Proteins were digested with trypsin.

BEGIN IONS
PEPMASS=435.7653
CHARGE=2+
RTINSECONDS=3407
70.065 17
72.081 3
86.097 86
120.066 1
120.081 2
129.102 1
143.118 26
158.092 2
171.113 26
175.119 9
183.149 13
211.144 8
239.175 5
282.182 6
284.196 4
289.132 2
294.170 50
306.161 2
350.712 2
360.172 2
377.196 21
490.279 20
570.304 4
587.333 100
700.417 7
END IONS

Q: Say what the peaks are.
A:
y(1): 175.119
y(2): 306.161
y(3): 377.196
y(4): 490.279
y(5): 587.333
y(5)++: 294.170
y(6): 700.417
y(6)++: 350.712
b(2): 171.113
b(3): 284.196
y(1)-NH3: 158.092
y(2)-NH3: 289.132
y(3)-NH3: 360.172
y(5)-NH3: 570.304
a(2): 143.118
int LP-CO: 183.149
int LP: 211.144
int PLA: 282.182
immonium P: 70.065
immonium L/I: 86.097

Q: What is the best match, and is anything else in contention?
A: GLLPLAMR
How sure: near certain

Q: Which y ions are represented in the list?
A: y1, y2, y3, y4, y5 and y6.

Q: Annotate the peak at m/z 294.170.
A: m/z 294.170 represents y(5)++, namely the last 5 residues (PLAMR), charge 2+.